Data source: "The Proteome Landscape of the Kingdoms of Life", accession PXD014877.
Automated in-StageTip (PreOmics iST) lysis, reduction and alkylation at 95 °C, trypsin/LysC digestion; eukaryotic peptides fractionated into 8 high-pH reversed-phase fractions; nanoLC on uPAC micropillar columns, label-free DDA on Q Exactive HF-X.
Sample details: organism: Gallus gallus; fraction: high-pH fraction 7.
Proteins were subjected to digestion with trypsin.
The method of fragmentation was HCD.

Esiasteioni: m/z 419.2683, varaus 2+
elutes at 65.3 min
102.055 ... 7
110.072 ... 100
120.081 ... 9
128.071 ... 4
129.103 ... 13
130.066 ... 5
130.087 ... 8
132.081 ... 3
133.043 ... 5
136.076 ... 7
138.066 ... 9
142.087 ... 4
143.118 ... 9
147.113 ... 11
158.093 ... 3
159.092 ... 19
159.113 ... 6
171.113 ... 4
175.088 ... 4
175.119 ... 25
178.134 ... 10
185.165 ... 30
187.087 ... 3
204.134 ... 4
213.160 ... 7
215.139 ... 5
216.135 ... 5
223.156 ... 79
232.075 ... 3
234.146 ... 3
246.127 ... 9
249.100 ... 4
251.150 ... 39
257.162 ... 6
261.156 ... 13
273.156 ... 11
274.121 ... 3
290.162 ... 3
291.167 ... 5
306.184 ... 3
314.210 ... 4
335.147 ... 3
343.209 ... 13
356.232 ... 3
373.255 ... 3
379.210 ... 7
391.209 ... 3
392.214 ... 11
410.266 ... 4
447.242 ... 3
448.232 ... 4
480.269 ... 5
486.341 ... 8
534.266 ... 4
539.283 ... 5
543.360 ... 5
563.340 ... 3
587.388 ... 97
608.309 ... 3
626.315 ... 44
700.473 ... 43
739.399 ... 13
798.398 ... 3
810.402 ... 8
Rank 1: HITLVVR - high
Calculated monoisotopic mass: 836.5232 Da | Precursor error: -1.4 ppm | Matched intensity: 57% | Backbone bonds with an ion: 5 of 6 | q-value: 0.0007 | Neutral mass: 836.522 Da
Identified fragments: 110.072 (immonium H), 158.093 (y1-NH3), 175.119 (y1), 185.165 (LV-CO internal), 213.160 (LV internal), 215.139 (IT internal), 223.156 (a2), 251.150 (b2), 257.162 (y2-NH3), 314.210 (TLV internal), 356.232 (y3-NH3), 373.255 (y3), 410.266 (precursor-H2O²⁺), 486.341 (y4), 587.388 (y5), 700.473 (y6)